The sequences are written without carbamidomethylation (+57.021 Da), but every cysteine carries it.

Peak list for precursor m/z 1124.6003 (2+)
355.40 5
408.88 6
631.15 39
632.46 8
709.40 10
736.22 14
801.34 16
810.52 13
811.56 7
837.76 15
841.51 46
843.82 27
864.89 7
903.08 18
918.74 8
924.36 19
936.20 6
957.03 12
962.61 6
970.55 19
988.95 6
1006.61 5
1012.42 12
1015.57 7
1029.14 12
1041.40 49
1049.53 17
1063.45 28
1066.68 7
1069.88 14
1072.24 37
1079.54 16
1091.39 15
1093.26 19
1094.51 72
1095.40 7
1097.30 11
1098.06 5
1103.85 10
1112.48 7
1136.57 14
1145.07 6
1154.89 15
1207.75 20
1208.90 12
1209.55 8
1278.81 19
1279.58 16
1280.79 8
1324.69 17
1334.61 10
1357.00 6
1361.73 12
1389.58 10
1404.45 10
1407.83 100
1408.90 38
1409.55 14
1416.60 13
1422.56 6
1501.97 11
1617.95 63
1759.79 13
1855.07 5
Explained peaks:
841.51: y8
970.55: y9 +E
1041.40: y10 +A
1324.69: y13 +GII
1094.51: b10
1207.75: b11 +I
1278.81: b12 +A
1407.83: b13 +E
1617.95: b15 +PI
1072.24: b20++
1136.57: y11-H2O
1066.68: a10
631.15: y6 or b12-H2O++
1095.40: b10 isotope
1208.90: b11 isotope
1408.90: b13 isotope
Peptide matches:
1) VHLVM[Oxidation]QSIGIIAEPIPEAEVS (90%)
Formula: C100H166N24O32S
Calculated monoisotopic mass: 2247.1821 Da
Mass error: +1.8 ppm
Matched intensity: 51%
Backbone bonds with an ion: 7 of 20
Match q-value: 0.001
From protein: Uncharacterized protein (M408DRAFT_202700, A0A0C3B333)
Residues: 195-215
Taxon: Serendipita vermifera
Neutral mass: 2247.186 Da
Order not shown by the fragments: V1-I8, G9-I10, P14-I15, P16-V20

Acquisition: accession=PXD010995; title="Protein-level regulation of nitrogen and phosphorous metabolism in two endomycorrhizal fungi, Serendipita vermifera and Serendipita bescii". Material from Serendipita vermifera MAFF 305830 was analysed. Experimental condition: method: 2D LC-MS/MS, LTQ Orbitrap. The sample was digested using trypsin. The fragment scans are low resolution (about ±0.5 m/z).